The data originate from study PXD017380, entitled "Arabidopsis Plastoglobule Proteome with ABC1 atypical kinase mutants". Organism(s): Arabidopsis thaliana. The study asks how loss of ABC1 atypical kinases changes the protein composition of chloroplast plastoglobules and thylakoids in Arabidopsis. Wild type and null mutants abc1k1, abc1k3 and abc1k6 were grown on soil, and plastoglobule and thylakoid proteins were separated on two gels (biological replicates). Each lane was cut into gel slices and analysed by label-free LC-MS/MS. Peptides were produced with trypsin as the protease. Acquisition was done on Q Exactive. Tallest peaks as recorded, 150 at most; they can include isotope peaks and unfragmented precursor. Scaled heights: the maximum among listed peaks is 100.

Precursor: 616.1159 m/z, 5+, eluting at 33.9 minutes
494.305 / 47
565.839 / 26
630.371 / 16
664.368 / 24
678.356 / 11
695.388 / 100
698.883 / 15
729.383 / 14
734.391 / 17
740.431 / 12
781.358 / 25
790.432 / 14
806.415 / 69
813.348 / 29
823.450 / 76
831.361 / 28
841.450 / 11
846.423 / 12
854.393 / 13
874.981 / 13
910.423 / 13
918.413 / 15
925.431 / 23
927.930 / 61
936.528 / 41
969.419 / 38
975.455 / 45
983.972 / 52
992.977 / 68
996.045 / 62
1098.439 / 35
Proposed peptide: GVEFEYREEDFSNKSPLLLQSNPIHK
Est. probability: 60%
Observed mass: 3075.543 Da
Peak labels: 494.305 = y4; 695.388 = y6; 823.450 = y7; 936.528 = y8; 630.371 = y11++; 678.356 = y6-NH3; 806.415 = y7-NH3